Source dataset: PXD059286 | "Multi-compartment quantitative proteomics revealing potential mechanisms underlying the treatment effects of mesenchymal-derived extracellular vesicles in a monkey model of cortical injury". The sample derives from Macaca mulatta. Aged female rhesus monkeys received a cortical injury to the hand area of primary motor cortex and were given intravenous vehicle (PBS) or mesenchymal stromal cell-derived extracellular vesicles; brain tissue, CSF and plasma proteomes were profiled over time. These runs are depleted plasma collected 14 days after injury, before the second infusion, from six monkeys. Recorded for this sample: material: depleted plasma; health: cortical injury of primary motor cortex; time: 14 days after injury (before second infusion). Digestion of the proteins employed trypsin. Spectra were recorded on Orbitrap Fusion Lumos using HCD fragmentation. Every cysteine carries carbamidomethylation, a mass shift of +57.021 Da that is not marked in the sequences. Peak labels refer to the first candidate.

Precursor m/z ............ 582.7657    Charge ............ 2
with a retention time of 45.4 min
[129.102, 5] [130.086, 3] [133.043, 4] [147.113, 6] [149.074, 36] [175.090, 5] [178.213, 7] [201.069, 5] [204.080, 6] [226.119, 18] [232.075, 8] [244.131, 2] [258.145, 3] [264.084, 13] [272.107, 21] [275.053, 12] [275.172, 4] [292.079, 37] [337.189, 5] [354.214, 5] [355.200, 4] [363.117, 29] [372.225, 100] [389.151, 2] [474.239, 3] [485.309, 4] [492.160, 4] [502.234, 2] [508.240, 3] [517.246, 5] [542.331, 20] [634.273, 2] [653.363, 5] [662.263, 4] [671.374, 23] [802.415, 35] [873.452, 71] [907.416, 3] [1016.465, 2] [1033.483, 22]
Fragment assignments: 147.113 is y1, 275.172 is y2, 372.225 is y3, 485.309 is y4, 542.331 is y5, 671.374 is y6, 802.415 is y7, 873.452 is y8, 1033.483 is y9, 517.246 is y9++, 292.079 is b2, 363.117 is b3, 129.102 is y1-H2O, 130.086 is y1-NH3, 258.145 is y2-NH3, 354.214 is y3-H2O, 355.200 is y3-NH3, 653.363 is y6-H2O, 1016.465 is y9-NH3, 508.240 is y9-H2O++, 264.084 is a2, 204.080 is internal-CA-CO, 226.119 is internal-PQ, 232.075 is internal-CA, 389.151 is internal-AMEG, 492.160 is internal-CAME, 133.043 is imm C(cam)
Assignment: MCAMEGLPQK (99%)
Formula: C47H81N13O15S3; Calculated mass: 1163.5137 Da; Explained intensity: 80%; Observed mass: 1163.517 Da; Residues whose order the peaks leave open: none